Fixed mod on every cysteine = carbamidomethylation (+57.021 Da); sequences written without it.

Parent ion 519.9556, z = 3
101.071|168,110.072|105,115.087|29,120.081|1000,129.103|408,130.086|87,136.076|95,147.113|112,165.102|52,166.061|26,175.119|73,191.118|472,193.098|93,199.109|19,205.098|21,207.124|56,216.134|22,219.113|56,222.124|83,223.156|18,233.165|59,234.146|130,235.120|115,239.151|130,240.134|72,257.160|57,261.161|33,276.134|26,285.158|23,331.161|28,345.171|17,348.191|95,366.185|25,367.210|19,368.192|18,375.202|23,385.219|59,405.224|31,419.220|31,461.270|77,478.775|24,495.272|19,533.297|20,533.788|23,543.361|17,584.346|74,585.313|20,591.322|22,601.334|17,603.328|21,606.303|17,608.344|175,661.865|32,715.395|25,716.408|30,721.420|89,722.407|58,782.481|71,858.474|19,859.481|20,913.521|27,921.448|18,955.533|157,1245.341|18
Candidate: AFQKQPHIFLNSK - near certain
Modifications: none
Molecular formula: C73H112N20O18
Explained intensity: 76%
Bonds covered: 9 of 12
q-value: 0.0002
Protein match: 40S ribosomal protein S11 (NCU03102, Q7SFZ2)
Organism: Neurospora crassa
Observed mass: 1556.845 Da
Order not shown by the fragments: A1-F2, Q3-Q5
Fragment assignments:
147.113,y1
234.146,y2
348.191,y3
461.270,y4
608.344,y5
721.420,y6
858.474,y7
955.533,y8
219.113,b2
603.328,b5
419.220,b7(2+)
129.103,y1-H2O
130.086,y1-NH3
216.134,y2-H2O
331.161,y3-NH3
591.322,y5-NH3
533.297,y9-H2O(2+)
533.788,y9-NH3(2+)
661.865,y11-NH3(2+)
585.313,b5-H2O
191.118,a2
207.124,internal-PH-CO
233.165,internal-IF-CO
235.120,internal-PH
257.160,internal-QK
261.161,internal-IF
276.134,internal-FQ
375.202,internal-FLN
385.219,internal-QKQ
495.272,internal-PHIF
101.071,immonium Q
110.072,immonium H
120.081,immonium F
859.481,y7 M+1

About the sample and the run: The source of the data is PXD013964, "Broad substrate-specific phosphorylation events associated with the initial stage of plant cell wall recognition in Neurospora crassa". The sample derives from Neurospora crassa. The sample: strain: FGSC 2489; genotype: wild type; medium: Vogel's salts, pre-grown on 2% sucrose; treatment: D-galacturonic acid + L-rhamnose; dose: 1 mM each; time: 2 minute. The peptides come from proteins digested with trypsin. MS/MS acquired on Q Exactive.